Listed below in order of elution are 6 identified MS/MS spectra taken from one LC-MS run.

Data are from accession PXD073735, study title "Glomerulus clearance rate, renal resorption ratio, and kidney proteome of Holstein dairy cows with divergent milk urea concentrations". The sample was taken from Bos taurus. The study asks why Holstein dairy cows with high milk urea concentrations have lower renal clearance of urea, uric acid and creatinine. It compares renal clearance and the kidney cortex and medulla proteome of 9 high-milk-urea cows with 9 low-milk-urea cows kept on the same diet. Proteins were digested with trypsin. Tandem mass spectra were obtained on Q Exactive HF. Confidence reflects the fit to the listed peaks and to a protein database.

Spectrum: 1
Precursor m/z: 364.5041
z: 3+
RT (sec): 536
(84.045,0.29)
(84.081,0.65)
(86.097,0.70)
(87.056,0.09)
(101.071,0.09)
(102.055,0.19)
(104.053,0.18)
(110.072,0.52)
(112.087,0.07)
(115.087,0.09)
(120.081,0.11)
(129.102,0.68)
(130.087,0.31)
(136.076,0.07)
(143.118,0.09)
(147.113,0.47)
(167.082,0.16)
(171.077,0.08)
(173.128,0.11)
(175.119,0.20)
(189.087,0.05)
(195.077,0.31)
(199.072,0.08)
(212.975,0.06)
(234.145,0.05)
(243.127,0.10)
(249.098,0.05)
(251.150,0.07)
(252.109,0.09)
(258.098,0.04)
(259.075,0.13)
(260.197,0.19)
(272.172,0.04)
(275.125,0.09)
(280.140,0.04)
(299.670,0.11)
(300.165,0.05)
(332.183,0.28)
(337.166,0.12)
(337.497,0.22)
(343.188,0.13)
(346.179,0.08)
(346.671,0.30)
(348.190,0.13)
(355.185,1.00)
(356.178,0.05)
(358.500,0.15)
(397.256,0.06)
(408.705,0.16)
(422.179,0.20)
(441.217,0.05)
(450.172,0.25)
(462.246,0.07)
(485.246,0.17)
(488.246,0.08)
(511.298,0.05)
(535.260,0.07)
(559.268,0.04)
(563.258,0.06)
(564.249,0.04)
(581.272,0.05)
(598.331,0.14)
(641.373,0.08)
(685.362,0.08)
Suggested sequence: QM(+15.99)MSIHNSK [98%]
Modified residues: oxidation on M2 | Molecular formula: C43H74N14O15S2 | Precursor error: +0.5 ppm
Fragment ions: 84.045 [immonium Q-NH3]; 84.081 [immonium K-NH3]; 86.097 [immonium L/I]; 87.056 [immonium N]; 101.071 [a1]; 104.053 [immonium M]; 110.072 [immonium H]; 129.102 [y1-H2O]; 130.087 [y1-NH3]; 147.113 [y1]; 234.145 [y2]; 243.127 [y4++]; 259.075 [b2-NH3]; 299.670 [y5++]; 343.188 [y6++]; 348.190 [y3]; 358.500 [precursor-H2O+++]; 408.705 [y7++]; 485.246 [y4]; 598.331 [y5]; 685.362 [y6]

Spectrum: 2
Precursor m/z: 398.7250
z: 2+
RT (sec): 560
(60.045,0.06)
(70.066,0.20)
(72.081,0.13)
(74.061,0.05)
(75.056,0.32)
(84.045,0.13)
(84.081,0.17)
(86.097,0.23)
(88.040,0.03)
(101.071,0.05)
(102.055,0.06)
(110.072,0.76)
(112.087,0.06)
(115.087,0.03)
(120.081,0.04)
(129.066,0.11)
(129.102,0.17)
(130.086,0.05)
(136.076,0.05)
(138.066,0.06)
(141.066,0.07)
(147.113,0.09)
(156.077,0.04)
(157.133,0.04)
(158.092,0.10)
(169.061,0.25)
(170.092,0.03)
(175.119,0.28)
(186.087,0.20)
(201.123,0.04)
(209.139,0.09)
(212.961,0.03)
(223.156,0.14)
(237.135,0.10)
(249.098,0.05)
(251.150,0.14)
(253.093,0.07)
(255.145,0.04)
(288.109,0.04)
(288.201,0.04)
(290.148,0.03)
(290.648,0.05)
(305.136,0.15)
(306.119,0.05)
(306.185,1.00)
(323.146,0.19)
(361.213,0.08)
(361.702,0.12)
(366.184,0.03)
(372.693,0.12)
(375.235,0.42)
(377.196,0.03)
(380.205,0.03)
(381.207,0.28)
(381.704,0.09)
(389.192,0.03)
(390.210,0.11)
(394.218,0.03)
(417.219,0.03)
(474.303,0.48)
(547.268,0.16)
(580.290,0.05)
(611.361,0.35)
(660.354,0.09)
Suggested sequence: GQHVSLR [99%]
Modified residues: none | Molecular formula: C33H57N13O10 | Precursor error: +0.4 ppm
Fragment ions: 60.045 [immonium S]; 72.081 [immonium V]; 84.045 [immonium Q-NH3]; 86.097 [immonium L/I]; 101.071 [immonium Q]; 110.072 [immonium H]; 112.087 [immonium R-NH3]; 158.092 [a2]; 169.061 [b2-NH3]; 175.119 [y1]; 186.087 [b2]; 201.123 [int. SL]; 209.139 [int. HV-CO]; 237.135 [int. HV]; 288.201 [y2]; 305.136 [b3-H2O]; 306.119 [b3-NH3]; 306.185 [y5++]; 323.146 [b3]; 361.213 [y6-H2O++]; 361.702 [y6-NH3++]; 375.235 [y3]; 390.210 [precursor-NH3++]; 474.303 [y4]; 611.361 [y5]

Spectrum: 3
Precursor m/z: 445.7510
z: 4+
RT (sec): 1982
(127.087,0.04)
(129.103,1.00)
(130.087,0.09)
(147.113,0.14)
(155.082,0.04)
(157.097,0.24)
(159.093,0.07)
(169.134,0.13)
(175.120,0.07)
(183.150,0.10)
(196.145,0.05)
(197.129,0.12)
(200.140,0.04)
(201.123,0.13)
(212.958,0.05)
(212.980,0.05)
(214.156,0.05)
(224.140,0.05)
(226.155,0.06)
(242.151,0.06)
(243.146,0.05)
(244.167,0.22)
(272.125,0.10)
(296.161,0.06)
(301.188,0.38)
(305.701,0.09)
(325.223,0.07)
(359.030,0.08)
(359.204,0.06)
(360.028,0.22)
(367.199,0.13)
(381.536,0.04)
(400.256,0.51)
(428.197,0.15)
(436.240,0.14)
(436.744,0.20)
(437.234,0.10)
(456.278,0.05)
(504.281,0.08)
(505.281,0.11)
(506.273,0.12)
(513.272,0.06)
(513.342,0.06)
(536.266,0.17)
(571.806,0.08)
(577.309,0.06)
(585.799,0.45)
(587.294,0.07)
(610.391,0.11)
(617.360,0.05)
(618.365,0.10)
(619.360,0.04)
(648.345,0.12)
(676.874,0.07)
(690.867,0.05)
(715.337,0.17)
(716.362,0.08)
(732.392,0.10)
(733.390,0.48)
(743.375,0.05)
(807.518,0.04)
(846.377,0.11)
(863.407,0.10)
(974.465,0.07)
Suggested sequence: LRNESDMKPVPIVGPK [99%]
Modified residues: none | Molecular formula: C78H134N22O23S | Precursor error: +2.0 ppm
Fragment ions: 127.087 [b2-NH3++]; 129.103 [y1-H2O]; 130.087 [y1-NH3]; 147.113 [y1]; 226.155 [y2-H2O]; 244.167 [y2]; 301.188 [y3]; 305.701 [y6++]; 325.223 [int. KPV]; 400.256 [y4]; 513.272 [b4]; 513.342 [y5]; 536.266 [b9++]; 585.799 [b10++]; 610.391 [y6]; 690.867 [b12++]; 715.337 [b6]; 846.377 [b7]; 974.465 [b8]

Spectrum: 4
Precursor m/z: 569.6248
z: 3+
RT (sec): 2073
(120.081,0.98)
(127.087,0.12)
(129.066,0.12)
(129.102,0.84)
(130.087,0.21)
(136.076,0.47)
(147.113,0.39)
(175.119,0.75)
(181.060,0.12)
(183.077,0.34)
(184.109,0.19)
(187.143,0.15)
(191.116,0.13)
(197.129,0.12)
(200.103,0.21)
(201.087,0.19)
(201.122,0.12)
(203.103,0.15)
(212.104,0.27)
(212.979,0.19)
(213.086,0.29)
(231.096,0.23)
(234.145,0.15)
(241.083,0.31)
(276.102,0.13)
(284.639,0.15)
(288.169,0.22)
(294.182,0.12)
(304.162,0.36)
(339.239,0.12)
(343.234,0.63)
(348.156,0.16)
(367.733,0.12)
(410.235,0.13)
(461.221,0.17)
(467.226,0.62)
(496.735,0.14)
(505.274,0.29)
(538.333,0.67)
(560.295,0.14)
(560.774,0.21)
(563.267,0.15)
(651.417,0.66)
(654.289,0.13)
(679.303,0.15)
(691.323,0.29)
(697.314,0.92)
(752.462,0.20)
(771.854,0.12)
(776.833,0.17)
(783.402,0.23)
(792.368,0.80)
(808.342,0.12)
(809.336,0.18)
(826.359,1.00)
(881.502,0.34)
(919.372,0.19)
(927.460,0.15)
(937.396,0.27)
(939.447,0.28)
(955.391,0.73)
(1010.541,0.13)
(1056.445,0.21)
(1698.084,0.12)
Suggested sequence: KPLAQLTEEETYER [99%]
Modified residues: none | Molecular formula: C74H119N19O27 | Precursor error: +0.2 ppm
Fragment ions: 136.076 [immonium Y]; 175.119 [y1]; 197.129 [b4-NH3++]; 200.103 [int. AQ]; 203.103 [int. TE-CO]; 213.086 [int. TE-H2O]; 231.096 [int. TE]; 284.639 [y4++]; 304.162 [y2]; 339.239 [b3]; 367.733 [b7-H2O++]; 467.226 [y3]; 538.333 [b5]; 651.417 [b6]; 679.303 [y5-H2O]; 697.314 [y5]; 752.462 [b7]; 808.342 [y6-H2O]; 809.336 [y6-NH3]; 826.359 [y6]; 881.502 [b8]; 937.396 [y7-H2O]; 955.391 [y7]; 1010.541 [b9]; 1056.445 [y8]

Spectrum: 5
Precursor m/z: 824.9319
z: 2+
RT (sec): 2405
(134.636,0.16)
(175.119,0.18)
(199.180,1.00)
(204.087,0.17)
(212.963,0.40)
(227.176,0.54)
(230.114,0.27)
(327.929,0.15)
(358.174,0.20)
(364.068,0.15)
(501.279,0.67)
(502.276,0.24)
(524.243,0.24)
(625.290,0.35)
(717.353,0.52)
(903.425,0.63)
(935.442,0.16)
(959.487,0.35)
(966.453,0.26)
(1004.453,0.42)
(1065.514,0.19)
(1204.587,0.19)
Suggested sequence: LLTQQVNNLTTEM(+15.99)K [90%]
Modified residues: oxidation on M13 | Molecular formula: C69H121N19O25S | Precursor error: -0.6 ppm
Fragment ions: 199.180 [a2]; 227.176 [b2]; 358.174 [int. TQQ]; 524.243 [y4]; 625.290 [y5]; 966.453 [y8]; 1065.514 [y9]

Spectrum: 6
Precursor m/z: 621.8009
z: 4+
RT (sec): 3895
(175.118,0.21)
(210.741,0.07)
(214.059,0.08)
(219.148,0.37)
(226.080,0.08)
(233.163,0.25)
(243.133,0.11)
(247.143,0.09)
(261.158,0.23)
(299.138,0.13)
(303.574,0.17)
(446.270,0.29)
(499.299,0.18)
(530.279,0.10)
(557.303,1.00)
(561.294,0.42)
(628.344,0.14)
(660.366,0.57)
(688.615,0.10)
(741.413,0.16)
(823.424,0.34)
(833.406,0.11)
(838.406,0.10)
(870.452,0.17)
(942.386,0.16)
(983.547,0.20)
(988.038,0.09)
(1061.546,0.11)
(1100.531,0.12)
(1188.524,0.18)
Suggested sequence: FVDGLM(+15.99)IHSGDPVNYYVDTAVR [90%]
Modified residues: oxidation on M6 | Molecular formula: C111H166N28O35S | Precursor error: -1.9 ppm
Fragment ions: 175.118 [y1]; 219.148 [a2]; 247.143 [b2]; 446.270 [y4]; 561.294 [y5]; 660.366 [y6]; 823.424 [y7]; 1100.531 [y9]; 1188.524 [b11]